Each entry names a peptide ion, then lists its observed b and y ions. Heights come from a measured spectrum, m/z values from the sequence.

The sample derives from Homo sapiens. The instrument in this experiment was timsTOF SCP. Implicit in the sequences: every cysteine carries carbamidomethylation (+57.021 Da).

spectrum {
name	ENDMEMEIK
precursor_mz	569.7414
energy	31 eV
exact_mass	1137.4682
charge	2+
mz         I(rel)     annotation
--------------------------------
244.093    742        b2
260.197    503        y2
359.120    60         b3
389.239    126        y3
520.280    1000       y4
619.203    225        b5
649.323    987        y5
780.363    596        y6
895.390    411        y7
1009.433   258        y8
}

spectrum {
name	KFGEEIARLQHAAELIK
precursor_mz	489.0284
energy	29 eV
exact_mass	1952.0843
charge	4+
mz         I(rel)     annotation
--------------------------------
573.361    1000       y5
586.825    664        b10++
644.398    437        y6
681.914    739        y12++
690.873    1000       b12++
790.913    849        b14++
810.957    782        y14++
839.468    815        y15++
847.455    437        b15++
}

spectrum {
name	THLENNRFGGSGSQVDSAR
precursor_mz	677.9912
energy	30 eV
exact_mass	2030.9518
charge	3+
mz         I(rel)     annotation
--------------------------------
239.114    387        b2
333.188    396        y3
352.198    401        b3
381.691    469        y7++
448.215    104        y4
481.241    541        b4
535.262    527        b9++
547.283    306        y5
563.773    369        b10++
595.283    302        b5
679.316    104        b13++
762.374    81         y7
776.367    356        y15++
840.888    491        y16++
897.430    1000       y17++
1357.624   230        b13
}

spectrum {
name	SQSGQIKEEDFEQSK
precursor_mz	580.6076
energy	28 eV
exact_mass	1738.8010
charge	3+
mz         I(rel)     annotation
--------------------------------
216.098    313        b2
360.151    330        b4
362.203    564        y3
494.241    1000       b9++
506.217    631        y8++
570.264    604        y9++
601.294    346        b6
626.806    737        y10++
638.314    330        y5
689.810    486        b12++
690.836    776        y11++
719.346    676        y12++
753.341    246        y6
762.862    833        y13++
882.384    492        y7
1011.427   352        y8
1139.521   129        y9
}

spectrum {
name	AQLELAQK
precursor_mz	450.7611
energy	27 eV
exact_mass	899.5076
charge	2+
mz         I(rel)     annotation
--------------------------------
275.171    219        y2
313.187    508        b3
346.208    1000       y3
442.230    298        b4
459.293    479        y4
555.314    286        b5
588.335    655        y5
701.419    365        y6
829.478    407        y7
}